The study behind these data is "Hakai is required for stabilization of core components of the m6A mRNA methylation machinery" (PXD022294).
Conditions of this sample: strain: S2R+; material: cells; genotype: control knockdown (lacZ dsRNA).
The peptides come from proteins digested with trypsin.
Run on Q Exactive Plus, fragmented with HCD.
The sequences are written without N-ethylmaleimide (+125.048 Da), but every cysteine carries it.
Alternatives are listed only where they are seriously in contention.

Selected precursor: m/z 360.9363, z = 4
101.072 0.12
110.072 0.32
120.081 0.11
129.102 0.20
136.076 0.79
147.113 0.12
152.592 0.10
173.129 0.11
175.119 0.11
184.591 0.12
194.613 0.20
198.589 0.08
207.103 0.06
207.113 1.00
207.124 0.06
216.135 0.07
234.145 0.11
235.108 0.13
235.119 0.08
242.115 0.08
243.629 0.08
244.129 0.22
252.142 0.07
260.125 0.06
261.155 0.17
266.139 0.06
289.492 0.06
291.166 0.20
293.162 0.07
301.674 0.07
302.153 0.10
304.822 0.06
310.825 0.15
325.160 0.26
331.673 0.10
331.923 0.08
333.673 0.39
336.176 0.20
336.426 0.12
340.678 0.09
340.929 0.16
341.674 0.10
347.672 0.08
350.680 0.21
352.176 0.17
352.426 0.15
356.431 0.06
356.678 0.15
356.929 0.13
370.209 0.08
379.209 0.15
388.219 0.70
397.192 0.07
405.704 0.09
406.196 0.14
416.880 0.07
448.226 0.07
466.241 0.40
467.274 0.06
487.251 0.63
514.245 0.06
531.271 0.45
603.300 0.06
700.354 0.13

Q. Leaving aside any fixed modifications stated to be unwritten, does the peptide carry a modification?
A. Yes, the peptide bears oxidation on M2.

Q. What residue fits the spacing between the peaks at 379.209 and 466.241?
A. The gap amounts to 87.032; the matching residue is serine (S) at residue mass 87.032.

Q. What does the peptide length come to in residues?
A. 12 amino acid residues.

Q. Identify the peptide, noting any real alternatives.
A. KM[Oxidation]HSLQPHSGFR [very strong, 99%]

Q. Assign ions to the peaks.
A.
101.072	imm Q
110.072	imm H
120.081	imm F
175.119	y1
198.589	b3-NH3++
207.103	b3++
302.153	y5++
341.674	y6-H2O++
350.680	y6++
356.431	parent-H2O++++
356.678	parent-NH3++++
356.929	parent-NH3++++ isotope
379.209	y3
405.704	y7-H2O++
406.196	y7-NH3++
448.226	y4-H2O
466.241	y4
603.300	y5
700.354	y6